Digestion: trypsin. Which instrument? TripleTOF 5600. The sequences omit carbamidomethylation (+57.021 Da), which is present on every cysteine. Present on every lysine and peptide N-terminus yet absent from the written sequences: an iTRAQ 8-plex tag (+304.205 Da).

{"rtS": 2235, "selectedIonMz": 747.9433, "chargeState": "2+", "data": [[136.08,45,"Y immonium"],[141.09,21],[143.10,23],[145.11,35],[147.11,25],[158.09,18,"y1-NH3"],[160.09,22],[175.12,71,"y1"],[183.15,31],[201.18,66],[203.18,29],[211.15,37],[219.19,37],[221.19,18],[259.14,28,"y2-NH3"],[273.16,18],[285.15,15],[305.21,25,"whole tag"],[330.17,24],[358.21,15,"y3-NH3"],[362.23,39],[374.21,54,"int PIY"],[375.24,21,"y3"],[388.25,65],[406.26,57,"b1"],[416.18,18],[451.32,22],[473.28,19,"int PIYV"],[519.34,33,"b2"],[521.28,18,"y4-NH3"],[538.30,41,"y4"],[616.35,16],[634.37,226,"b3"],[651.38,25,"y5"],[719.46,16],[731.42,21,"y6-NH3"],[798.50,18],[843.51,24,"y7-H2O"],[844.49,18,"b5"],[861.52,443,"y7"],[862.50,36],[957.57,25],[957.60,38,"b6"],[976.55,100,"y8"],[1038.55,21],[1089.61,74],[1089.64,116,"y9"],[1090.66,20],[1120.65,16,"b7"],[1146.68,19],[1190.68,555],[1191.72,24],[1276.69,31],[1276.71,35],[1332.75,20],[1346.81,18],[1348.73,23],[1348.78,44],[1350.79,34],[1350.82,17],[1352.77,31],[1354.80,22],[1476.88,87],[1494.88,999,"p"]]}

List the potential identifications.
TLDLPIYVTR 98%

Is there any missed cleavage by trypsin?
It has none.